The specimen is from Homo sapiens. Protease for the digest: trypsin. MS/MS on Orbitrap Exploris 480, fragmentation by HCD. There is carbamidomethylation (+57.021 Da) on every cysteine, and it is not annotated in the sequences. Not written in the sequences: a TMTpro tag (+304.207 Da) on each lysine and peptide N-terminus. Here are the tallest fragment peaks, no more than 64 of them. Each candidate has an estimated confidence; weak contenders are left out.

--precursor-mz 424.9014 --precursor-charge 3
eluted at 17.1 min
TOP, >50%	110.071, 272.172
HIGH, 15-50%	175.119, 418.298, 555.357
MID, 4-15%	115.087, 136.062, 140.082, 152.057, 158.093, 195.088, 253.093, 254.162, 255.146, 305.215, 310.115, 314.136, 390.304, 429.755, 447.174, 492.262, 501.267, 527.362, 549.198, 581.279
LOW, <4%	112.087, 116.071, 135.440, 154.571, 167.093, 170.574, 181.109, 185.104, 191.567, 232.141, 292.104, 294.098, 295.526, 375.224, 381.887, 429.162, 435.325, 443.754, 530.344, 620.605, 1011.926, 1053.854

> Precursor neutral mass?
The m/z less the proton mass (1.00728), all multiplied by 3, is 1271.682 Da.

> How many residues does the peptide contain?
8 amino acid residues.

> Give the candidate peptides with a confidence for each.
LHHGHDPR
Confidence: 99%

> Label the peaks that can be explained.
{"175.119": "y1+ +R", "272.172": "y2+ +P", "581.279": "y5+ +GHD", "418.298": "b1+ +L", "555.357": "b2+ +H", "375.224": "b4++ +HG", "443.754": "b5++ +H", "501.267": "b6++ +D", "158.093": "y1-NH3+", "254.162": "y2-H2O+", "255.146": "y2-NH3+", "492.262": "b6-H2O++", "390.304": "a1+", "527.362": "a2+", "167.093": "internal HG-CO", "195.088": "internal HG", "253.093": "internal HD", "310.115": "internal GHD", "447.174": "internal HGHD", "110.071": "imm. H", "112.087": "imm. R-NH3", "305.215": "tag ion"}